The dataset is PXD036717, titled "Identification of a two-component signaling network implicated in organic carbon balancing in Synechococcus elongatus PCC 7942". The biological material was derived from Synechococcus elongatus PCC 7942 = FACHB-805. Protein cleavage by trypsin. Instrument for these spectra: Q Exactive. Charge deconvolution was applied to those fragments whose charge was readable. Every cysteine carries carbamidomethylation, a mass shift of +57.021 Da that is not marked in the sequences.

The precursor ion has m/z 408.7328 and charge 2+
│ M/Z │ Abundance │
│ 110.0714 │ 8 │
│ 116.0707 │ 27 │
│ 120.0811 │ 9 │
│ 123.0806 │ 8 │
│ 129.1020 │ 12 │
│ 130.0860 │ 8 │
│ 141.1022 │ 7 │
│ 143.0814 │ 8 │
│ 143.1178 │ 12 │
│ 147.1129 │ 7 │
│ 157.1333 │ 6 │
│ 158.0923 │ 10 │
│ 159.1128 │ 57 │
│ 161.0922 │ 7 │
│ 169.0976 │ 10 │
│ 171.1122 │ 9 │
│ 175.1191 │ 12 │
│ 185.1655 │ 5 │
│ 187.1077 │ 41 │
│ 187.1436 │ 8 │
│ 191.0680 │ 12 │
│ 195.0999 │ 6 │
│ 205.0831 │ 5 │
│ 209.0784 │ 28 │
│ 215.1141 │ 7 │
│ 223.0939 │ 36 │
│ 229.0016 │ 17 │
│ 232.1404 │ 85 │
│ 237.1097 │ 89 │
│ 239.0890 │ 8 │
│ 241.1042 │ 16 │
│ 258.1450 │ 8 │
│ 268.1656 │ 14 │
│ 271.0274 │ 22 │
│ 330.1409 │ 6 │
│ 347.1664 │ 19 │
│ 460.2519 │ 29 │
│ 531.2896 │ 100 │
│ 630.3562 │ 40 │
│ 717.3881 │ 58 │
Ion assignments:
175.1191 y1 +R
232.1404 y2 +G
347.1664 y3 +D
460.2519 y4 +I
531.2896 y5 +A
630.3562 y6 +V
717.3881 y7 +S
187.1077 b2 +VS
158.0923 y1-NH3
215.1141 y2-NH3
330.1409 y3-NH3
169.0976 b2-H2O
268.1656 b3-H2O
159.1128 a2
143.1178 internal-VA-CO
171.1122 internal-VA
258.1450 internal-SVA
Proposed sequence: VSVAIDGR (0.99)
Modified residues: none; Formula: C34H61N11O12; Calculated mass: 815.4501 Da; Error: +1.1 ppm; Share of listed intensity explained: 59%; Bonds covered: 7 of 7; Protein match: Large ribosomal subunit protein uL6 (rplF, Q31L21); Organism: Synechococcus elongatus